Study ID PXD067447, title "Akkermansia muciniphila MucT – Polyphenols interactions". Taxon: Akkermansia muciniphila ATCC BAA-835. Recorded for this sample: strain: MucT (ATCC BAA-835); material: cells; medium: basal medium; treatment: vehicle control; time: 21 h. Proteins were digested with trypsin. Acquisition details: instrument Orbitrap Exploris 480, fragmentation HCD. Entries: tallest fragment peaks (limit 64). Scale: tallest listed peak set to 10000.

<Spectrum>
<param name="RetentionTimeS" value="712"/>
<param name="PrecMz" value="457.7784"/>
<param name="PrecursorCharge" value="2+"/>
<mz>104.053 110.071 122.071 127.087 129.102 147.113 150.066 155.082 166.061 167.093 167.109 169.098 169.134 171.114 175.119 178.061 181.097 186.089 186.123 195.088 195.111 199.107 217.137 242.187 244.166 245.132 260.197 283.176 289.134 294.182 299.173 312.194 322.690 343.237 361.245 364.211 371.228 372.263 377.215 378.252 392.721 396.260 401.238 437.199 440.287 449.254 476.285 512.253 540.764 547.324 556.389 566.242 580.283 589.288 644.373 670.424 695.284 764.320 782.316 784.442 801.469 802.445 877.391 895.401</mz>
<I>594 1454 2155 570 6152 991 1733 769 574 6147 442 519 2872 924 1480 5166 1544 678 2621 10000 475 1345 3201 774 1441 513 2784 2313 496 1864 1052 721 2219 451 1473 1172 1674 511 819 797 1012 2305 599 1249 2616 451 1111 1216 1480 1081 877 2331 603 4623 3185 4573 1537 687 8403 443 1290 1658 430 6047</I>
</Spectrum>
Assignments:
* 147.113 = y1
* 244.166 = y2
* 372.263 = y3
* 556.389 = y5
* 670.424 = y6
* 801.469 = y7
* 401.238 = y7²⁺
* 245.132 = b2
* 129.102 = y1-H2O
* 784.442 = y7-NH3
* 392.721 = y7-NH3²⁺
* 217.137 = a2
* 104.053 = imm M
Candidate peptides:
1. LMNALKPK - 90%
Modifications: none; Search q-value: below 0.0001; Protein: Uncharacterized protein (Amuc_1988, B2UNT3); Protein positions: 165-172; Protein's organism: Akkermansia muciniphila
Probably co-isolated: GHPGKLSEEMMR/3 at m/z 457.89, with y1 175.119, b2 195.088, y3 437.199, y4 566.242, y5 695.284, y6 782.316, y7 895.401